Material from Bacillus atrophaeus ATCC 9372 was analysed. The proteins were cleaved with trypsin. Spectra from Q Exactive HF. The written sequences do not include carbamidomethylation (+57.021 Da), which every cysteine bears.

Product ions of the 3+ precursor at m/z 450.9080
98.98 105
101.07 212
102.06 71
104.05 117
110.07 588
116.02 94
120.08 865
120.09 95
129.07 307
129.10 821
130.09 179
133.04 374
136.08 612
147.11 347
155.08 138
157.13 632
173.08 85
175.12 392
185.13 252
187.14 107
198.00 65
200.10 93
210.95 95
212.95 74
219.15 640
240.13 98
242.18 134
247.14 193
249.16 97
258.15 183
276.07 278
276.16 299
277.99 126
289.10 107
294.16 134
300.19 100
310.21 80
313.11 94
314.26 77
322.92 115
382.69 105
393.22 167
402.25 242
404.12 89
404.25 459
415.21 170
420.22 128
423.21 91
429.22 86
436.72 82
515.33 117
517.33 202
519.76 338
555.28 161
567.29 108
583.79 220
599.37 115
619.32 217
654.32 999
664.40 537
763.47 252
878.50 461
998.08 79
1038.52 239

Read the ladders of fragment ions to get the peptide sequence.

From precursor m/z 450.9080 and charge 3+, the neutral mass comes to 1349.702 Da.

y ladder, read from the C-terminal end, beginning with water plus a proton (19.018):
y1 147.11: +128.09 = K
y2 276.16: +129.05 = E
y3 404.25: +128.09 = K
y4 517.33: +113.08 = L/I
y5 664.40: +147.07 = F
y6 763.47: +99.07 = V
y7 878.50: +115.03 = D
y8 1038.52: +160.02 = C(+57.02)
The gap from the last y ion to the whole peptide (MH+) is 312.19, which corresponds to maybe R + R

Putting the steps together: <gap 312.19>CDVFLKEK. This is not a full sequence. L = Leu or Ile.

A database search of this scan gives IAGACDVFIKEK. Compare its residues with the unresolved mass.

312.19 = IAGA (calculated 312.180)
The whole peptide comes to 1349.701 Da, against 1349.702 measured.

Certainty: 0.99
Annotated peaks: 147.11 y(1); 276.16 y(2); 404.25 y(3); 517.33 y(4); 664.40 y(5); 763.47 y(6); 878.50 y(7); 1038.52 y(8); 519.76 y(8)++; 555.28 y(9)++; 583.79 y(10)++; 619.32 y(11)++; 185.13 b(2); 129.10 y(1)-H2O; 130.09 y(1)-NH3; 258.15 y(2)-H2O; 157.13 a(2); 200.10 internal AGA; 289.10 internal GAC; 102.06 immonium E; 120.08 immonium F; 133.04 immonium C(cam)